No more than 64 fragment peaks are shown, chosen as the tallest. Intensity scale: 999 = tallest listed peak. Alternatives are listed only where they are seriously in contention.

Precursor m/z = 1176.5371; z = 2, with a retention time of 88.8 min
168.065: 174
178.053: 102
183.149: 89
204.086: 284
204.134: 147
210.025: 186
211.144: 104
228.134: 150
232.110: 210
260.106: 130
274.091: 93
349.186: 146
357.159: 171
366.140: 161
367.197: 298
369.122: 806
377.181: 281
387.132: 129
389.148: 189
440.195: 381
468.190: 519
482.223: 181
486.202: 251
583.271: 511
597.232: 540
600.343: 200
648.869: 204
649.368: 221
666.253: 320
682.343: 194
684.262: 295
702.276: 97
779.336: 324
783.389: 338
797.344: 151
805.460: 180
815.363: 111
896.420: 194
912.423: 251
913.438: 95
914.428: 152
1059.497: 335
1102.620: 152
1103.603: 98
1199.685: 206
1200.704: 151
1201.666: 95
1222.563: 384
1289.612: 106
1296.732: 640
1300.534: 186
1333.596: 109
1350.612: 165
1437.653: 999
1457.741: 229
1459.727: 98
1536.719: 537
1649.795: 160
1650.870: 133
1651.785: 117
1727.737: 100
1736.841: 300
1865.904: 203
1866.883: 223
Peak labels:
  204.13 y2+
  367.20 y3+
  482.22 y4+
  583.27 y5+
  682.34 y6+
  783.39 y7+
  912.42 y8+
  1059.50 y9+
  1222.56 y10+
  1350.61 y11+
  1437.65 y12+
  1536.72 y13+
  1649.80 y14+
  1736.84 y15+
  387.13 b3+
  486.20 b4+
  702.28 b6+
  815.36 b7+
  914.43 b8+
  349.19 y3-H2O+
  1333.60 y11-NH3+
  369.12 b3-H2O+
  468.19 b4-H2O+
  597.23 b5-H2O+
  684.26 b6-H2O+
  797.34 b7-H2O+
  896.42 b8-H2O+
  232.11 int. C[+57.0215]V-CO
  260.11 int. C[+57.0215]V
  357.16 int. PC[+57.0215]V
  389.15 int. C[+57.0215]VE
Best candidate: EPC[+57.0215]VESLVSQYFQ[+0.9840]TVTDYGK as its M+1 isotope - 90%
Mods: carbamidomethylation on C3 and deamidation on Q13 | Theoretical neutral mass: 2350.0675 Da | Backbone bonds with an ion: 16 of 19 | Protein: Apolipoprotein A-II (APOA2, P02652) | Residues the ladder does not order: E1-C3, G19-K20

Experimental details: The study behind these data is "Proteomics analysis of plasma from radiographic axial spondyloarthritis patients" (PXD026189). Sample: Homo sapiens. Sample conditions: material: depleted plasma; treatment: adalimumab; clinical group: axial spondyloarthritis, non-responder. Protein cleavage by trypsin. The instrument used was Q Exactive HF.